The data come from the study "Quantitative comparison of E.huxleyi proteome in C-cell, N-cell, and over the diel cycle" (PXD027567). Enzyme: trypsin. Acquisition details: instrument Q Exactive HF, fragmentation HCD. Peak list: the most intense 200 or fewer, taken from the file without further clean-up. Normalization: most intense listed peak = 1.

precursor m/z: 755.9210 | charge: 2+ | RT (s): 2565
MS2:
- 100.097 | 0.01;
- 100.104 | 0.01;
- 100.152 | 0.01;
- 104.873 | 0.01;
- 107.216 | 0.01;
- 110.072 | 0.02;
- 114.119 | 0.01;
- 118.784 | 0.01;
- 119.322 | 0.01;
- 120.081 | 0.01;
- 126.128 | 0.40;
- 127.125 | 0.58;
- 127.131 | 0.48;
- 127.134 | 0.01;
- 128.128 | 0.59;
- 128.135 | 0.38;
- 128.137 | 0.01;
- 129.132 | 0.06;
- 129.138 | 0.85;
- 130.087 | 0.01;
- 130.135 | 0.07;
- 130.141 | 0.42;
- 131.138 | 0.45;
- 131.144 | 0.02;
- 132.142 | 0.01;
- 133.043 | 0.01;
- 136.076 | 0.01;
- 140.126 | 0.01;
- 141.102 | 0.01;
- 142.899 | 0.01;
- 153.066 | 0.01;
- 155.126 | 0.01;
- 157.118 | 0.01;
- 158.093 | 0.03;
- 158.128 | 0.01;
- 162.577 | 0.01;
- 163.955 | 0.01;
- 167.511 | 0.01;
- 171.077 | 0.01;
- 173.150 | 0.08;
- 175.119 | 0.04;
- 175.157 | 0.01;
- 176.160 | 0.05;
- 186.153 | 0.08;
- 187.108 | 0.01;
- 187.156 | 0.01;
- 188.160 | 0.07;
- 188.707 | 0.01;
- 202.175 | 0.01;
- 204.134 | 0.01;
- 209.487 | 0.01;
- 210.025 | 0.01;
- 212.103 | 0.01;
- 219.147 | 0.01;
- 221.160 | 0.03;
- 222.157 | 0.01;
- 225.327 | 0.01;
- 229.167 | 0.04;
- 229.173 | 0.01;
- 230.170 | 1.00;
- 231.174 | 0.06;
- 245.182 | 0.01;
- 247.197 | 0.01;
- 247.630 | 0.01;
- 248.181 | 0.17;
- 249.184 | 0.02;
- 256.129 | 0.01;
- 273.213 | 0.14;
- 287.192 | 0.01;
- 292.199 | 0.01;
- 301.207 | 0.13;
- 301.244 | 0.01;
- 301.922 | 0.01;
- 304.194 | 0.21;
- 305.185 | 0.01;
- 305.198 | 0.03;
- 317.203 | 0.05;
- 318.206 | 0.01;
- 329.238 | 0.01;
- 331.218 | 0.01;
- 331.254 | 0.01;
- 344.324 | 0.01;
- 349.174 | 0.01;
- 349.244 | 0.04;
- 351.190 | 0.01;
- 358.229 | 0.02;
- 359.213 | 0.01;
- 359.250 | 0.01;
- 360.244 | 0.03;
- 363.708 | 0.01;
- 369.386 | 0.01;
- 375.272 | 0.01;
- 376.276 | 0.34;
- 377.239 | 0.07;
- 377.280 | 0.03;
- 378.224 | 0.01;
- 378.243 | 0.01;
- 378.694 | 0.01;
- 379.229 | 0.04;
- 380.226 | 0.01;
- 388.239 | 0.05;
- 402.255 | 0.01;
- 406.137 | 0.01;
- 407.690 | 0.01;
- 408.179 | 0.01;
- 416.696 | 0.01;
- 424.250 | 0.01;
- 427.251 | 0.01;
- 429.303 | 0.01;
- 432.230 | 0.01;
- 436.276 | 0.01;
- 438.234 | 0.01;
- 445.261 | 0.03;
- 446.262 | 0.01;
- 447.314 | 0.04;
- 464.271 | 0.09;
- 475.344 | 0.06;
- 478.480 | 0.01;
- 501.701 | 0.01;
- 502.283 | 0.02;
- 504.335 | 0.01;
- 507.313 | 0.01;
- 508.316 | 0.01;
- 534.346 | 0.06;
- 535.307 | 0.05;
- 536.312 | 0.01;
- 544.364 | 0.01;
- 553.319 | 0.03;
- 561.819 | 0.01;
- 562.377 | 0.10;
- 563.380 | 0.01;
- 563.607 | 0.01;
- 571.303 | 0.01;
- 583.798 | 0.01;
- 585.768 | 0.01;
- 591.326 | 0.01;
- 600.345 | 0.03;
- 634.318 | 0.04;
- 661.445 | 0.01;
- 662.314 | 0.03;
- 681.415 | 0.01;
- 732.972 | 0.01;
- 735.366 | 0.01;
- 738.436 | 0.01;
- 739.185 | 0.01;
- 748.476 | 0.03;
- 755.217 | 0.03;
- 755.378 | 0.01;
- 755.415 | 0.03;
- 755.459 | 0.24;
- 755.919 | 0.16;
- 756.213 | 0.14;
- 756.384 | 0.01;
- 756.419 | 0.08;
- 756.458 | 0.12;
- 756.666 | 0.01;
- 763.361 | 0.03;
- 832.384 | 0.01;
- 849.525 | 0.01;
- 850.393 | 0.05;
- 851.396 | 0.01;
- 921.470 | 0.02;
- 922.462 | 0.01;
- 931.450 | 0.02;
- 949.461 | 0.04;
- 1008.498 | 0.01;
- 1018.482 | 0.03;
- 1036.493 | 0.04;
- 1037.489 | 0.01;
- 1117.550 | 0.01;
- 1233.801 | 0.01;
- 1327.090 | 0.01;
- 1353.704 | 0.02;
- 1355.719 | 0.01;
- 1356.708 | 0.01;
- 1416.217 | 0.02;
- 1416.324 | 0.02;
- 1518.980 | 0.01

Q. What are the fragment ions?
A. 376.276 -> y1 +K(tmt), 475.344 -> y2 +V, 562.377 -> y3 +S, 661.445 -> y4 +V, 748.476 -> y5 +S, 849.525 -> y6 +T, 301.207 -> b1 +(tmt)-A, 388.239 -> b2 +S, 445.261 -> b3 +G, 502.283 -> b4 +G, 662.314 -> b5 +C(cam), 763.361 -> b6 +T, 850.393 -> b7 +S, 949.461 -> b8 +V, 1036.493 -> b9 +S, 359.250 -> y1-NH3, 544.364 -> y3-H2O, 427.251 -> b3-H2O, 832.384 -> b7-H2O, 931.450 -> b8-H2O, 1018.482 -> b9-H2O, 1117.550 -> b10-H2O, 273.213 -> a1, 360.244 -> a2, 634.318 -> a5, 735.366 -> a6, 921.470 -> a8, 1008.498 -> a9, 755.919 -> parent(2+), 406.137 -> internal GC(cam)TS, 133.043 -> Imm-C(cam), 230.170 -> intact tag, 126.128 -> reporter, 127.125 -> reporter, 127.131 -> reporter, 127.134 -> reporter, 128.128 -> reporter, 128.135 -> reporter, 128.137 -> reporter, 129.132 -> reporter, 129.138 -> reporter, 130.135 -> reporter, 130.141 -> reporter, 131.138 -> reporter, 131.144 -> reporter, 132.142 -> reporter+i, 231.174 -> intact tag+i, 377.280 -> y1+i, 446.262 -> b3+i, 563.380 -> y3+i, 756.419 -> parent(2+)+i, 851.396 -> b7+i, 1037.489 -> b9+i

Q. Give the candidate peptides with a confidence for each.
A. (tmt)-ASGGC(cam)TSVSVK(tmt), probability 99%

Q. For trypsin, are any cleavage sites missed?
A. None.

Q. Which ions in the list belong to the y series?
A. y1, y2, y3, y4, y5 and y6.

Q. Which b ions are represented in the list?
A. b1, b2, b3, b4, b5, b6, b7, b8 and b9.

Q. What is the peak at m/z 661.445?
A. The signal at m/z 661.445 corresponds to y4, namely the last 4 residues (VSVK), charge 1+.